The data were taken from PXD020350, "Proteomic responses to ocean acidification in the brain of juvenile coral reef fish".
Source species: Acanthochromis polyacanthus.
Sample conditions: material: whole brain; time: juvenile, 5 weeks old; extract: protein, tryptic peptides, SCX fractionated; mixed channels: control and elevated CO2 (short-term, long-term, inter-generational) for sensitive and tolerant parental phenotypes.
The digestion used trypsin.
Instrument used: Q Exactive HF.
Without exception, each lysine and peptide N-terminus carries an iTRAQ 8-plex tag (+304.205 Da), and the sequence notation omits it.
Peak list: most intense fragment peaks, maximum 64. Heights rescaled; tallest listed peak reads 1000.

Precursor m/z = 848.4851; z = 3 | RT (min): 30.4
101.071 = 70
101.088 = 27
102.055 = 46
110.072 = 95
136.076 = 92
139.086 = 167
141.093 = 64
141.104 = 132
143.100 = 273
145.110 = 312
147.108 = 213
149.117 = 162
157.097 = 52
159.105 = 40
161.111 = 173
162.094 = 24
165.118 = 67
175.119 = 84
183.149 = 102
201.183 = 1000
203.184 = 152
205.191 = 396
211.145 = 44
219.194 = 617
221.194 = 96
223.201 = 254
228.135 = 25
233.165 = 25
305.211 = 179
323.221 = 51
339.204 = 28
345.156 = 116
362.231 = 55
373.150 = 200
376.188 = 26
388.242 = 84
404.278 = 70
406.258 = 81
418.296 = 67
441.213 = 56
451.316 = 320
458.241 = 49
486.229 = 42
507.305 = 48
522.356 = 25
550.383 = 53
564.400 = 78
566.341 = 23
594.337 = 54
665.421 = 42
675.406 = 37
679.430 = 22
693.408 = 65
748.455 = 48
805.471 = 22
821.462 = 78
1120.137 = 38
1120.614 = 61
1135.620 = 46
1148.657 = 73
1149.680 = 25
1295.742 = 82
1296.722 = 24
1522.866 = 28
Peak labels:
mz,ion
101.071,imm Q
102.055,imm E
305.211,intact tag
406.258,b1
451.316,y1
507.305,b2
522.356,y2
566.341,a3
594.337,b3
675.406,b4-H2O
693.408,b4
748.455,y4
821.462,b5
1135.620,b8
1148.657,y7
1295.742,y8
1522.866,y10
Best match: TTSVQSLNIFPFRPEAK (prob. 90%)
Modifications: only the fixed ones | Formula: C102[13C]14H187N29[15N]2O32 | Precursor mass error: -1.3 ppm | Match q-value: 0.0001 | Residues the ladder does not order: S6-L7, P11-R13, P14-E15